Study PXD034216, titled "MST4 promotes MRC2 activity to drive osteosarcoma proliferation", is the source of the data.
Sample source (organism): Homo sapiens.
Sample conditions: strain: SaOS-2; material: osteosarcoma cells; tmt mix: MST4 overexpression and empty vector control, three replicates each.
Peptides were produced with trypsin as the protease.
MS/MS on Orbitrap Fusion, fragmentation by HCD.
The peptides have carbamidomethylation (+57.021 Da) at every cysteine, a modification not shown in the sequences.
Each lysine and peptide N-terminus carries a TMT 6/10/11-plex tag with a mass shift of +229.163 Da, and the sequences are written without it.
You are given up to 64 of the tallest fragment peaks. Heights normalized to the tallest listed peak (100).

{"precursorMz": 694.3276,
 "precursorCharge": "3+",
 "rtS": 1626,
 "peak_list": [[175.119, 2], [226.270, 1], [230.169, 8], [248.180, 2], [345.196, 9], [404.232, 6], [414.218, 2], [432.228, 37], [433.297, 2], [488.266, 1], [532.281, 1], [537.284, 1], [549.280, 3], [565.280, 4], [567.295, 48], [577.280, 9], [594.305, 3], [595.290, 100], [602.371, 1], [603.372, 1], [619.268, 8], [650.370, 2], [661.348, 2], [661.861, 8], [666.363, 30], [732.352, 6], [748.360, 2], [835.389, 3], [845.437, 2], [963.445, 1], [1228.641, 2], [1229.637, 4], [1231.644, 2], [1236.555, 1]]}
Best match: NCDLISGEQSSEQTQR
Estimated confidence: 0.90
Modifications: only the fixed ones
Elemental formula: C79[13C]4H138N25[15N]O34S
Precursor mass error: -4.0 ppm
Backbone bonds with an ion: 8 of 15
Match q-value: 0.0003
Protein: Zinc finger protein 770 (ZNF770, Q6IQ21)
Organism: Homo sapiens
Residues the ladder does not order: N1-D3, S6-E8, S11-E12, Q13-Q15
Fragment matches: 175.119 (y1); 230.169 (cleaved tag); 532.281 (y4); 619.268 (b3); 732.352 (b4); 748.360 (y6); 835.389 (y7); 845.437 (b5); 963.445 (y8); 1236.555 (y11)